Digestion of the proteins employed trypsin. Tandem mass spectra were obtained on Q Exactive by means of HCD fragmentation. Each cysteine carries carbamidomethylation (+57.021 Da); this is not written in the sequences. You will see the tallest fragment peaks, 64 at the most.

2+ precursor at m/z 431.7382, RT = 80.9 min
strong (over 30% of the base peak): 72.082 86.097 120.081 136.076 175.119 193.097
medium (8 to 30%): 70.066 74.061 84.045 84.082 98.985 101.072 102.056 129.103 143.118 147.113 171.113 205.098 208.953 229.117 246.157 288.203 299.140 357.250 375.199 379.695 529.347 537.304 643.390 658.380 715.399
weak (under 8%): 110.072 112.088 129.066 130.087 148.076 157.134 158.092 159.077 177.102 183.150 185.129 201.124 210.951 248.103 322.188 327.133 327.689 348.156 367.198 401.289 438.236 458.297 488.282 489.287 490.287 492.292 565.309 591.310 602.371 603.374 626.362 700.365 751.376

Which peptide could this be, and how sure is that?
FGAETPIK (prob. 98%)

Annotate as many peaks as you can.
ion	m/z
y1+	147.11
y3+	357.25
y4+	458.30
y6+	658.38
y7+	715.40
b2+	205.10
y1-H2O+	129.10
y1-NH3+	130.09
a2+	177.10
Imm-P	70.07
Imm-T	74.06
Imm-E-H2O	84.05
Imm-K-NH3	84.08
Imm-L/I	86.10
Imm-E	102.06
Imm-F	120.08

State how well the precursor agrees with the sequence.
From the calculated m/z, 431.7371, an error of +2.6 ppm follows.